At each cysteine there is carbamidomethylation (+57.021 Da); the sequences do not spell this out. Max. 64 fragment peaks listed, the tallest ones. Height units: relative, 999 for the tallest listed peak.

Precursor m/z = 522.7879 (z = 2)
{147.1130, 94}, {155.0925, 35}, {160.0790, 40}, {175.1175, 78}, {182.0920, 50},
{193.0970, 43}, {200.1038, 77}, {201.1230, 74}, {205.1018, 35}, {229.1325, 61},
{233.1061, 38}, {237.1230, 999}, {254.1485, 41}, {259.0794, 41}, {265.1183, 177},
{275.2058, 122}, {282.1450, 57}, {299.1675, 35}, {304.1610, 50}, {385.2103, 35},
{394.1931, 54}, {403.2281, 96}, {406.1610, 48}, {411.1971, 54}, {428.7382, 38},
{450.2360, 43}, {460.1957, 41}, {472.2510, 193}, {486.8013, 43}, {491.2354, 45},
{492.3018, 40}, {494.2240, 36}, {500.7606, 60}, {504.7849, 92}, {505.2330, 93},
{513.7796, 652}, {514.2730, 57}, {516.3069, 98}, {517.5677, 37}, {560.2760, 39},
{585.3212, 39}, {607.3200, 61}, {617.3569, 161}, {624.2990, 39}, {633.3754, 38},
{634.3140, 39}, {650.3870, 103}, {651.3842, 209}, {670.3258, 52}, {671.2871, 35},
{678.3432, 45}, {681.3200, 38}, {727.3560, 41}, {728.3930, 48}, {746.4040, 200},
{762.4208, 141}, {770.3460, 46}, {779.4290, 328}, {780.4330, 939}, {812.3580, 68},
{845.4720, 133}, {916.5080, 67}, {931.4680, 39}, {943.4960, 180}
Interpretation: QAVETLVER (prob. 99%)
Mods: none; Theoretical neutral mass: 1043.5611 Da; Matched intensity: 26%; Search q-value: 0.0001; Protein's organism: Toxoplasma gondii; Neutral mass: 1043.561 Da
Peak identities: y1 at 175.1175 | b2-H2O at 182.0920 | b2 at 200.1038 | b3-NH3 at 282.1450 | b3 at 299.1675 | y2 at 304.1610 | y3 at 403.2281 | prec-H2O++ at 513.7796 | prec-NH3++ at 514.2730 | y4 at 516.3069 | y5 at 617.3569 | y6-H2O at 728.3930 | y6 at 746.4040 | y7 at 845.4720 | y8 at 916.5080

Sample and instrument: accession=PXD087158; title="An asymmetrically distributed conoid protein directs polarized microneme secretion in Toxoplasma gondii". Species of origin: Toxoplasma gondii ME49. Cleaved with trypsin.